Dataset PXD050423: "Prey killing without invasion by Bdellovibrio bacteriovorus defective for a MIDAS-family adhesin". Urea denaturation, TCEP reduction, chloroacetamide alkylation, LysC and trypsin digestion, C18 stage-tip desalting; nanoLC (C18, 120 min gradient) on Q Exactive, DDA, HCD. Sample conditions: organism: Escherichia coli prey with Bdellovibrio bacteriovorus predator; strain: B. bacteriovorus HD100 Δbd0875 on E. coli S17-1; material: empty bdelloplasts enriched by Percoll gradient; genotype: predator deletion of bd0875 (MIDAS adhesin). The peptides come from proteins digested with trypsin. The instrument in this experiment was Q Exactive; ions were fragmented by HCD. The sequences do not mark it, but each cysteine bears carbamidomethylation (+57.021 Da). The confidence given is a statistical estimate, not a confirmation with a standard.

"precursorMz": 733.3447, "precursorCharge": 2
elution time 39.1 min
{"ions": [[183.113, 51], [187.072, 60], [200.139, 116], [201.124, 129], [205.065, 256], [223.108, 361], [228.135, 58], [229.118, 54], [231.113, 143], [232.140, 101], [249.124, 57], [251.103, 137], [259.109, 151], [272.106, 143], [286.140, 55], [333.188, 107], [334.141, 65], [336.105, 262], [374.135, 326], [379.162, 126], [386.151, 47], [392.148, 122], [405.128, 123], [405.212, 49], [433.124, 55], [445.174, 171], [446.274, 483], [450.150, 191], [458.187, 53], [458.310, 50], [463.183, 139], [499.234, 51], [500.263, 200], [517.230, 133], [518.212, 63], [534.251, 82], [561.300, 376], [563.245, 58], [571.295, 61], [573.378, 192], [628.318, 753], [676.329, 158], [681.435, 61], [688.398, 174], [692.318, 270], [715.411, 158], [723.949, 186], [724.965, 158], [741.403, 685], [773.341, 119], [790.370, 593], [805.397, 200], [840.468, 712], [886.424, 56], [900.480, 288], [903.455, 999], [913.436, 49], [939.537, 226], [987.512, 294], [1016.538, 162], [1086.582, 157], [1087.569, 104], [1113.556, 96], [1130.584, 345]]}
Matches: {"M(ox)GMNIINDDITGR": "fairly confident", "MGM(ox)NIINDDITGR": "doubtful"}
The peaks do not settle the modification site.
Mods: oxidation on M1; Calculated monoisotopic mass: 1464.6701 Da; Precursor error: +3.2 ppm; Share of listed intensity explained: 39%; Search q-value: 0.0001; Residues whose order the peaks leave open: M1-G2, I6-N7, G12-R13
Ion assignments, taking the likeliest candidate: y8 = 903.455, b7 = 790.370, y4 = 446.274, y5 = 561.300, y10 = 1130.584, b3 = 336.105, b2 = 205.065, y9-NH3++ = 500.263, b4 = 450.150, y9 = 1016.538, y6 = 676.329, b3-CH4SO = 272.106, b7-NH3 = 773.341, y3 = 333.188, y2 = 232.140, y10-NH3 = 1113.556, y8-NH3 = 886.424, b4-NH3 = 433.124, int(INDD) = 458.187, b5-CH4SO = 499.234, b4-CH4SO = 386.151